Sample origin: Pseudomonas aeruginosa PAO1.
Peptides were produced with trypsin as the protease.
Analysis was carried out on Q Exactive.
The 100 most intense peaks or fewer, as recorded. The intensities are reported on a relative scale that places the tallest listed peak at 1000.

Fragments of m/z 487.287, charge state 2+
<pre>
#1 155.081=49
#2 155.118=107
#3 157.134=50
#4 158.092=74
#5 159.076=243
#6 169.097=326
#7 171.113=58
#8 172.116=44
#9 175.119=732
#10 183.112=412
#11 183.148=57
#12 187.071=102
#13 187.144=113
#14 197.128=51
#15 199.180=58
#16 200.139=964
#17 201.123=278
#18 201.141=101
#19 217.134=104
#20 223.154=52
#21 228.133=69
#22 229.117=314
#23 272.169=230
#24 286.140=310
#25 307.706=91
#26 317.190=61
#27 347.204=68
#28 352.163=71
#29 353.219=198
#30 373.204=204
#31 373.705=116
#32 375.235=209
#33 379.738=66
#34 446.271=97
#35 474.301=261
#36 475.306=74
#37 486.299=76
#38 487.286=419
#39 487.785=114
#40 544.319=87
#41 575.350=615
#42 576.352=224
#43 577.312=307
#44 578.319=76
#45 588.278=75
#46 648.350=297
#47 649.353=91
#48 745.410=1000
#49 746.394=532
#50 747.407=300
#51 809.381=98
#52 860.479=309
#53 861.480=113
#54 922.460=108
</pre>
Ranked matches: {"LDGLTVISR": "confident, 99%"}
Modified residues: none
Elemental formula: C42H76N12O14
Backbone bonds with an ion: 7 of 8
Observed mass: 972.559 Da
Order not fixed by the main ion series: I7-S8
Interpreted peaks:
175.12 y1
575.35 y5
487.29 precursor²⁺
229.12 b2
286.14 b3
860.48 y8
201.12 a2
474.30 y4
576.35 y5 M+1
375.24 y3
487.79 precursor²⁺ M+1
861.48 y8 M+1
158.09 y1-NH3
475.31 y4 M+1